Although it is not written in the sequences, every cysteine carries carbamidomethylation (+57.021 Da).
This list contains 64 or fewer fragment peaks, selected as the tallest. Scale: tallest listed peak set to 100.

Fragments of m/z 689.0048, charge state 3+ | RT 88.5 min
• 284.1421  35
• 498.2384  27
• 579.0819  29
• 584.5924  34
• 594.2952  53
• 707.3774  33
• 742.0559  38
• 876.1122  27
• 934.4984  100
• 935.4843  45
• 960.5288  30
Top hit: LEGTDLDCQVGGLICK(+72.02)SK
Reliability: 40%
Observed mass: 2063.993 Da
Ion assignments:
mz,ion
934.4984,y8
594.2952,y4
707.3774,y5

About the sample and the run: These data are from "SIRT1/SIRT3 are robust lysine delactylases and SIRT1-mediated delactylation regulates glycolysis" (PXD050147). The sample was taken from Homo sapiens. Sample conditions: strain: HepG2; material: cells; health: hepatoblastoma; genotype: SIRT1 knockout; extract: lysine lactylation peptide enrichment (pan anti-Kla). Digestion of the proteins employed trypsin. MS/MS on Q Exactive HF, fragmentation by HCD.